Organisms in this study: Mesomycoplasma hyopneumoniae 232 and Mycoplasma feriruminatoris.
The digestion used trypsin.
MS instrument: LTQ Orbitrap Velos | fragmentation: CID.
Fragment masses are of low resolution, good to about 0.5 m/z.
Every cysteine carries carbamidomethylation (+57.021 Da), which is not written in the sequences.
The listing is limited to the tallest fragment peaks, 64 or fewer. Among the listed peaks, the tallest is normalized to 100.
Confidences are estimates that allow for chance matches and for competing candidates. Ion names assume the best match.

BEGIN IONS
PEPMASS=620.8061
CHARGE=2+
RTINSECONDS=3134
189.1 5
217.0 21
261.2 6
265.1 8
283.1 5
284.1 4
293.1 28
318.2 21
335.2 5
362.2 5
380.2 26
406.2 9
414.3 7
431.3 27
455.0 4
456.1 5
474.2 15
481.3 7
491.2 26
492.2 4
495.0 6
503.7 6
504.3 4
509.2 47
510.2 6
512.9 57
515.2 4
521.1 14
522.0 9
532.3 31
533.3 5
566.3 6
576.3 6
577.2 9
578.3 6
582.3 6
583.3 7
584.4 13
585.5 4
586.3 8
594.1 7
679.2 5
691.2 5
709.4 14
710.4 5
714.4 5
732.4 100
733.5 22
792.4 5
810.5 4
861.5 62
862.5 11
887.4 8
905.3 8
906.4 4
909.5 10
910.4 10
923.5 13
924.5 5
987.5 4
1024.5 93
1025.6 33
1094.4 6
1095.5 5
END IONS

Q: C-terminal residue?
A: Lysine, symbol K.

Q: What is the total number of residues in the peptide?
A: A total of 11 residues.

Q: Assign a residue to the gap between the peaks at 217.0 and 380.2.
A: The match is tyrosine (Y): gap 163.2, residue mass 163.1.

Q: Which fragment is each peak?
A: a2 (189.1), b2 (217.0), y2 (261.2), y3 (318.2), b3-H2O (362.2), b3 (380.2), y4-NH3 (414.3), y4 (431.3), b4-H2O (491.2), b4-H2O 13C (492.2), b4 (509.2), b4 13C (510.2), y9²⁺ (512.9), y5-NH3 (515.2), y5 (532.3), y5 13C (533.3), y10²⁺ (577.2), b6-H2O (691.2), b6 (709.4), b6 13C (710.4), y7-H2O (714.4), y7 (732.4), y7 13C (733.5), b7-H2O (792.4), y8 (861.5), y8 13C (862.5), b8 (923.5), b8 13C (924.5), y9 (1024.5), y9 13C (1025.6), b10 (1094.4), b10 13C (1095.5)

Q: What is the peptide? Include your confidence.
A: SEYEISTLGNK (98%)

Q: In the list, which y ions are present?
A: y2, y3, y4, y5, y7, y8, y9 and y10.

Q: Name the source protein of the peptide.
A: Protein p102 (P102, Q601M0, Mesomycoplasma hyopneumoniae), residues 620 to 630 (shared; other genes: 1).

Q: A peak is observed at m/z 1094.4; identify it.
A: Peak m/z 1094.4 -> b10: the first 10 residues (SEYEISTLGN), charge 1+.